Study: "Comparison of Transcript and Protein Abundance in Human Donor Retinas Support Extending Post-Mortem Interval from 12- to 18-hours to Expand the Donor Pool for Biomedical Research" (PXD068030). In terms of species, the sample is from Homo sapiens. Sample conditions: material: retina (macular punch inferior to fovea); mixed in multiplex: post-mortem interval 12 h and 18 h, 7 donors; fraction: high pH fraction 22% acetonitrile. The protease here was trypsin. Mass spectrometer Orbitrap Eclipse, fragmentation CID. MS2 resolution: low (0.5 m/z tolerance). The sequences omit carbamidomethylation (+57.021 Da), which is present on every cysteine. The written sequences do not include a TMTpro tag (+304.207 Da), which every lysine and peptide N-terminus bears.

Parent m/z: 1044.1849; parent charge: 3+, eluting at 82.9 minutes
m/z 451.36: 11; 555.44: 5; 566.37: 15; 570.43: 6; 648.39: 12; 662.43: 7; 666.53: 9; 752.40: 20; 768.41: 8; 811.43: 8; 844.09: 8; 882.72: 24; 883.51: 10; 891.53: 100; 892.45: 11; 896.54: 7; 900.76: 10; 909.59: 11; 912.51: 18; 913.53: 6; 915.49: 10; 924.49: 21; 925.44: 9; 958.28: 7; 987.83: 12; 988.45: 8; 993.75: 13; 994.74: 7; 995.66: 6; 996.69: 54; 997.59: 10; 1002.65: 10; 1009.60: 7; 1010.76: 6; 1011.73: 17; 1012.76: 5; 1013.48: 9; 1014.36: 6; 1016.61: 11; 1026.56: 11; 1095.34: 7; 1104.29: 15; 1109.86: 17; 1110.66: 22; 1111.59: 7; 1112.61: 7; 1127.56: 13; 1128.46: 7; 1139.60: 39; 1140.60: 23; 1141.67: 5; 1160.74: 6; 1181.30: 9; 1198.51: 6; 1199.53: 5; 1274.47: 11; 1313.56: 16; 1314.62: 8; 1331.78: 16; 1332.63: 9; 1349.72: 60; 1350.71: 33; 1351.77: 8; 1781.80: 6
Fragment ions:
ion	m/z
y1 +K	451.36
y2 +D	566.37
y4 +GE	752.40
y5 +C	912.51
y6 +T	1013.48
y7 +N	1127.56
y8 +A	1198.51
y9 +D	1313.56
y13	1781.80
y13^2	891.53
y15^2 +PL	996.69
y17^2 +NT	1104.29
y18^2 +L	1160.74
b3 +LDD	648.39
b4 +Y	811.43
b5 +L	924.49
b7 +NT	1139.60
b7^2	570.43
b9 +PL	1349.72
b13^2	909.59
b15^2 +DA	1002.65
b12-H2O^2	844.09
b13-H2O^2	900.76
b15-H2O^2	993.75
b18-H2O^2	1181.30
a5	896.54
b21-H2O^2 or b9-H2O	1331.78
y5 M+1	913.53
b5 M+1	925.44
y6 M+1	1014.36
y7 M+1	1128.46
b7 M+1	1140.60
y8 M+1	1199.53
y9 M+1	1314.62
b9 M+1	1350.71
Match: LDDYLNTPLPEEIDANTCGEDK [0.99]
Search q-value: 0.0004
Protein: Chloride intracellular channel protein 5 (CLIC5, Q9NZA1)
Protein positions: 307-328
Species: Homo sapiens
Residues whose order the peaks leave open: L1-D3, N6-T7, P8-L9, P10-I13, G19-E20